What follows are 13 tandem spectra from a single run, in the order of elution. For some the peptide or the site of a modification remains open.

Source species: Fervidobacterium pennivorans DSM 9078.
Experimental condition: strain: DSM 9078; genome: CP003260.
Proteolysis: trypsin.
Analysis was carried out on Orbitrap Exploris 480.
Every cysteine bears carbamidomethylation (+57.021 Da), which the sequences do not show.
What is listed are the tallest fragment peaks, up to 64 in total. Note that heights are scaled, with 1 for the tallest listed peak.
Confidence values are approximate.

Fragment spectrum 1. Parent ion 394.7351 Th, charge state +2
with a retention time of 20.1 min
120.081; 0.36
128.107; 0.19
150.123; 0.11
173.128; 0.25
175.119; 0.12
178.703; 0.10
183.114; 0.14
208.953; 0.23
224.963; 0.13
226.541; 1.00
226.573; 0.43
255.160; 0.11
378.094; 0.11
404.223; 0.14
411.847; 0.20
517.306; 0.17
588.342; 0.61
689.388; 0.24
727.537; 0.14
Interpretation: VTALSAAR, secure
Molecular formula: C33H61N11O11 | Theoretical neutral mass: 787.4552 Da | Observed mass: 787.456 Da
Fragment ions: 175.119 (y1); 404.223 (y4); 517.306 (y5); 588.342 (y6); 689.388 (y7); 183.114 (b2-H2O); 173.128 (a2)

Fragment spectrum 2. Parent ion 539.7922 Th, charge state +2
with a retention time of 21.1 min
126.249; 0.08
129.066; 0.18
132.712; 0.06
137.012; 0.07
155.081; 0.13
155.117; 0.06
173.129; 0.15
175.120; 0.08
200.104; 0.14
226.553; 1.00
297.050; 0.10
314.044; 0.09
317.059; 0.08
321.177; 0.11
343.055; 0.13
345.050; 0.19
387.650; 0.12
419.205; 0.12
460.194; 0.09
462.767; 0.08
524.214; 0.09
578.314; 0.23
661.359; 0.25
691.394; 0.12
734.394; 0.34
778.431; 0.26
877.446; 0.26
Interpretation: GAATSIGTVSSK, secure
Molecular formula: C44H79N13O18 | Theoretical neutral mass: 1077.5666 Da | Observed mass: 1077.570 Da
Fragment ions: 321.177 (y3); 578.314 (y6); 691.394 (y7); 778.431 (y8); 129.066 (b2); 200.104 (b3)

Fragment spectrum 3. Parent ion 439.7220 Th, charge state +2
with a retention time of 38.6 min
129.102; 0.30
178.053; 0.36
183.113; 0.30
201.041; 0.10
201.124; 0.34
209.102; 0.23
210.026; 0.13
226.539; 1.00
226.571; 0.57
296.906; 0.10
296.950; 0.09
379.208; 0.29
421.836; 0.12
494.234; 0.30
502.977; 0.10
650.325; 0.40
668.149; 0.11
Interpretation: EVGVDGFR, probable
Molecular formula: C38H59N11O13 | Theoretical neutral mass: 877.4294 Da | Observed mass: 877.429 Da
Fragment ions: 379.208 (y3); 494.234 (y4); 650.325 (y6); 201.124 (a2)

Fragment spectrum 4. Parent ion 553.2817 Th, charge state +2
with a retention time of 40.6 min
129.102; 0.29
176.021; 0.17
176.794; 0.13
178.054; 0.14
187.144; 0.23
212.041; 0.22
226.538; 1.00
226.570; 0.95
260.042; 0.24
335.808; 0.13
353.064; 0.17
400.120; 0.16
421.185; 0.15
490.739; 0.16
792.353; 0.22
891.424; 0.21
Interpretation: LTVEELCNK, probable
Molecular formula: C46H80N12O17S | Theoretical neutral mass: 1104.5485 Da | Observed mass: 1104.549 Da
Fragment ions: 421.185 (y3); 792.353 (y6); 891.424 (y7); 129.102 (y1-H2O); 187.144 (a2)

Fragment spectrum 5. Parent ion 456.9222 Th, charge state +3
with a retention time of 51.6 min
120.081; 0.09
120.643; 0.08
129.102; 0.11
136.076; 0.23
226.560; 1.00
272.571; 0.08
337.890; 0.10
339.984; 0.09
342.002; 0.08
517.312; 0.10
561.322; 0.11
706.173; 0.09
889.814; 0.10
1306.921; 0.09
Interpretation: KFLAGYQVDLSK, uncertain
Observed mass: 1367.745 Da
Fragment ions: 561.322 (y5); 517.312 (b5); 129.102 (y1-H2O); 120.081 (imm F); 136.076 (imm Y)

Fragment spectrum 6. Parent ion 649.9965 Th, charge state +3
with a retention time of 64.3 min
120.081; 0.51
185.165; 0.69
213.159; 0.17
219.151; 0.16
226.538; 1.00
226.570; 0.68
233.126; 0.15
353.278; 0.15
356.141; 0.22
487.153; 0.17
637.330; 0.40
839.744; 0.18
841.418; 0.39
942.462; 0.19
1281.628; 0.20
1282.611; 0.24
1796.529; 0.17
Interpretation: VISMHVGPGQTGFGIERY, probable
Molecular formula: C87H134N24O25S | Theoretical neutral mass: 1946.9673 Da | Observed mass: 1946.968 Da
Fragment ions: 637.330 (y5); 841.418 (y7); 942.462 (y8); 1281.628 (y12); 213.159 (b2); 185.165 (a2); 356.141 (int. SMH); 120.081 (imm F)

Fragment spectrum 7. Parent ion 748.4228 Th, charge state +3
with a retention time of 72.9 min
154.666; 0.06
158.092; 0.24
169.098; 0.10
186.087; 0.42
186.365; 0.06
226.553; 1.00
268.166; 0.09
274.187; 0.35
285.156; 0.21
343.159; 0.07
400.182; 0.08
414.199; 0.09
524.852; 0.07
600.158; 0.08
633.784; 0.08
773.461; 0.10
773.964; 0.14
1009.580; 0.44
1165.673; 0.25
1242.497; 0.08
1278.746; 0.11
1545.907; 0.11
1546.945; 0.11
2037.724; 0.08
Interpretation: NAVDLNAPAVIGVPANKLPDVR, probable
Molecular formula: C99H167N29O30 | Theoretical neutral mass: 2242.2434 Da | Observed mass: 2242.247 Da
Fragment ions: 274.187 (y2); 1009.580 (y9); 1165.673 (y11); 1278.746 (y12); 1545.907 (y15); 773.461 (y15^2+); 186.087 (b2); 285.156 (b3); 400.182 (b4); 158.092 (a2); 169.098 (int. AP); 268.166 (int. PAV); 343.159 (int. DLN); 414.199 (int. DLNA); 773.964 (y15^2+ 13C)

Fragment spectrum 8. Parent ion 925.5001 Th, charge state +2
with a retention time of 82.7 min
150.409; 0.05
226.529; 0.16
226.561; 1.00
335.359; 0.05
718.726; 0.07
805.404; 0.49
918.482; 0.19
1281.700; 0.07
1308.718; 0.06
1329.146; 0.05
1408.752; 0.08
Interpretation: GIDGVTYLIIPSSTTGAGK, uncertain
Observed mass: 1848.986 Da
Fragment ions: 805.404 (y9); 918.482 (y10); 1408.752 (y14)

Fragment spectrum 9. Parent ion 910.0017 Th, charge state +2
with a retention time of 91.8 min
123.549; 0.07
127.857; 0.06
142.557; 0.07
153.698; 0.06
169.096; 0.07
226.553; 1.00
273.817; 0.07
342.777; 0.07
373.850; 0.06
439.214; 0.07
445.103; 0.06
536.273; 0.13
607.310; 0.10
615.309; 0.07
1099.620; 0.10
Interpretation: [-17.0265]-QVIDPAIQVQGDNVVIK, probable
Molecular formula: C81H135N21O26 | Theoretical neutral mass: 1817.9887 Da | Observed mass: 1817.989 Da
Fragment ions: 1099.620 (y10); 439.214 (b4); 536.273 (b5); 607.310 (b6)

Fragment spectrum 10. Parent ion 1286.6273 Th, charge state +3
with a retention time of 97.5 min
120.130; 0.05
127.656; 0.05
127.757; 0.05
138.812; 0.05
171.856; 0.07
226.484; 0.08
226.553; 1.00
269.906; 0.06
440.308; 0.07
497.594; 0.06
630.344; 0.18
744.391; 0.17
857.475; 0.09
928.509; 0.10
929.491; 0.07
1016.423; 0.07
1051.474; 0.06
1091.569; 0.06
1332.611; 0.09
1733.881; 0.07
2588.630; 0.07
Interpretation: YPTGDEITSSPAIGSDGTIYVGSVDGNLYALNPDGTLK, uncertain
Observed mass: 3856.860 Da
Fragment ions: 630.344 (y6); 744.391 (y7); 857.475 (y8); 928.509 (y9); 1091.569 (y10); 1733.881 (y17); 1051.474 (b10); 1332.611 (b13)

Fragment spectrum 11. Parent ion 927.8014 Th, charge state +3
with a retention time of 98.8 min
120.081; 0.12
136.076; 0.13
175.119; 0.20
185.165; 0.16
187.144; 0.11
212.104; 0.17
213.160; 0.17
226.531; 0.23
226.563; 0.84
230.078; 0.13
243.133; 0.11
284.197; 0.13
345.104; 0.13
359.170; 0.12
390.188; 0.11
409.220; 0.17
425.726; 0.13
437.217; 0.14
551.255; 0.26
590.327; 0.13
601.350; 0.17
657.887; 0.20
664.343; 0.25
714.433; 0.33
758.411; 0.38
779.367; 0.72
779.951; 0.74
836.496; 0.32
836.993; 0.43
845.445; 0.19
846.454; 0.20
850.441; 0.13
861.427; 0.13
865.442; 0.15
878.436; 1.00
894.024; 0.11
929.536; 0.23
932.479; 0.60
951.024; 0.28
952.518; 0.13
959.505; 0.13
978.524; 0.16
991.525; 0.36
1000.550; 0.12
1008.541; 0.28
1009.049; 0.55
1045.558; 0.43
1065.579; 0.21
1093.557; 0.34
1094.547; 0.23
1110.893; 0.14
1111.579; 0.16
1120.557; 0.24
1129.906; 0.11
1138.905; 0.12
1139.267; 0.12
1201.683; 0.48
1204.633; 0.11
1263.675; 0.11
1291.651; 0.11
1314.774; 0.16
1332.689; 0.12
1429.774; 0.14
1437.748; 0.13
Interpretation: IVAVSDVSGGLYNENGLDIDDLIAYR, probable
Molecular formula: C122H193N31O43 | Theoretical neutral mass: 2780.3869 Da | Observed mass: 2780.382 Da
Fragment ions: 175.119 (y1); 409.220 (y3); 865.442 (y7); 978.524 (y8); 1093.557 (y9); 213.160 (b2); 284.197 (b3); 185.165 (a2); 136.076 (imm Y)

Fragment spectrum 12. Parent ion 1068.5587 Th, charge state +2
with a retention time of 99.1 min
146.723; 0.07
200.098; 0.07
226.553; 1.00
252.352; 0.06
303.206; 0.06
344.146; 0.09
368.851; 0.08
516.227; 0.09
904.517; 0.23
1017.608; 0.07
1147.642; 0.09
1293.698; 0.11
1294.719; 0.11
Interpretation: TAVDEVVEFEIPYDIIGVK, probable
Molecular formula: C99H154N20O32 | Theoretical neutral mass: 2135.1038 Da | Observed mass: 2135.103 Da
Fragment ions: 303.206 (y3); 904.517 (y8); 1017.608 (y9); 1293.698 (y11); 516.227 (b5); 344.146 (int. VDE)

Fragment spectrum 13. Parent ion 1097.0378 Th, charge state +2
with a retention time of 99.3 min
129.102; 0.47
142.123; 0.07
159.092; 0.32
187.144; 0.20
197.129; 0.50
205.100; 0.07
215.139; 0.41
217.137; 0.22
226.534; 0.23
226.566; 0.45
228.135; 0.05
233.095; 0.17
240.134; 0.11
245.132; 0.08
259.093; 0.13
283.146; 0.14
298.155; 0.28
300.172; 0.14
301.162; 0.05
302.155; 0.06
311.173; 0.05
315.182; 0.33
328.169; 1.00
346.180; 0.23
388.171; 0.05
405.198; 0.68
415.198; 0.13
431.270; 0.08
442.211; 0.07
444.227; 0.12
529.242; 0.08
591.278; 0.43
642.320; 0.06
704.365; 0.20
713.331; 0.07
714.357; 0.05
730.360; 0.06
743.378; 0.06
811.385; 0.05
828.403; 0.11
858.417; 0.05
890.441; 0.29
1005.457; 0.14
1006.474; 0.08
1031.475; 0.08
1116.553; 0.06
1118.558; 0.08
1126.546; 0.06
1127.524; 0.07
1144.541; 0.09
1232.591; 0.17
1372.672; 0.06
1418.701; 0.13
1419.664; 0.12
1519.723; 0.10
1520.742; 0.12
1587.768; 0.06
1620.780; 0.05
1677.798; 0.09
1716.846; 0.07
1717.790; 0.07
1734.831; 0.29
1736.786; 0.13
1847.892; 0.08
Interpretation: ITMLGGTTWNLDWLWKEE, secure
Molecular formula: C102H149N23O29S | Theoretical neutral mass: 2192.0612 Da | Observed mass: 2192.061 Da
Fragment ions: 405.198 (y3); 591.278 (y4); 704.365 (y5); 890.441 (y6); 1005.457 (y7); 1118.558 (y8); 1232.591 (y9); 1418.701 (y10); 1519.723 (y11); 1620.780 (y12); 1677.798 (y13); 1734.831 (y14); 1847.892 (y15); 215.139 (b2); 346.180 (b3); 259.093 (y2-H2O); 388.171 (y3-NH3); 1717.790 (y14-NH3); 1031.475 (y17-H2O^2+); 197.129 (b2-H2O); 328.169 (b3-H2O); 187.144 (a2); 205.100 (int. TM-CO); 217.137 (int. ML-CO); 228.135 (int. NL); 233.095 (int. TM); 245.132 (int. ML); 300.172 (int. WL); 302.155 (int. MLG); 315.182 (int. WK); 415.198 (int. LDW); 444.227 (int. WKE); 529.242 (int. WNLD); 159.092 (imm W)